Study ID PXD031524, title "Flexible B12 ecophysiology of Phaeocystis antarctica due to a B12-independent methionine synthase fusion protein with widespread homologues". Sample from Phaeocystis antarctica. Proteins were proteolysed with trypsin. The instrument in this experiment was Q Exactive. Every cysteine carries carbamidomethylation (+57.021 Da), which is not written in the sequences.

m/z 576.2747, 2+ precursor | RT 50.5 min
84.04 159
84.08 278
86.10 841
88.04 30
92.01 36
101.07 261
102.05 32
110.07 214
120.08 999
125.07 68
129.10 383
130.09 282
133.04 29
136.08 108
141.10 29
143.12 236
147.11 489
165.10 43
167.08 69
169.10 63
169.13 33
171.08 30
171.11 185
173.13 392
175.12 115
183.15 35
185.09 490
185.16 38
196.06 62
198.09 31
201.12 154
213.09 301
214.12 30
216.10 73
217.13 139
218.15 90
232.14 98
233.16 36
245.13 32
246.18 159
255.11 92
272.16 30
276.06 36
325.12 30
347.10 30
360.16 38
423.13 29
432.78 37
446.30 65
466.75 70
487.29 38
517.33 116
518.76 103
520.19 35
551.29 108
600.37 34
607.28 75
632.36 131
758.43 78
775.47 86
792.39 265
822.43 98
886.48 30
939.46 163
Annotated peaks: 147.11: y1 +K | 246.18: y2 +V | 446.30: y4 +SL | 517.33: y5 +A | 632.36: y6 +D | 792.39: y7 +C | 939.46: y8 +F | 518.76: y9^2 +P | 213.09: b2 +DP | 360.16: b3 +F | 520.19: b4 +C | 129.10: y1-H2O | 130.09: y1-NH3 | 88.04: a1 | 185.09: a2 | 173.13: int SL-CO | 201.12: int SL | 217.13: int PF-CO | 245.13: int PF | 272.16: int ASL | 276.06: int CD | 347.10: int CDA | 423.13: int FCD | 84.08: imm. K-NH3 | 86.10: imm. L/I | 120.08: imm. F | 133.04: imm. C(cam)
Putative peptide: DPFCDASLVK
Confidence in the match: 99%
Modified residues: only the fixed ones; Monoisotopic mass: 1150.5329 Da; Precursor mass error: +1.7 ppm; Intensity explained: 67%; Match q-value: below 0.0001; From protein: CHRD domain-containing protein (PANT1444_LOCUS20032, A0A7S0I388); Location: 111-120; Residues the ladder does not order: S7-L8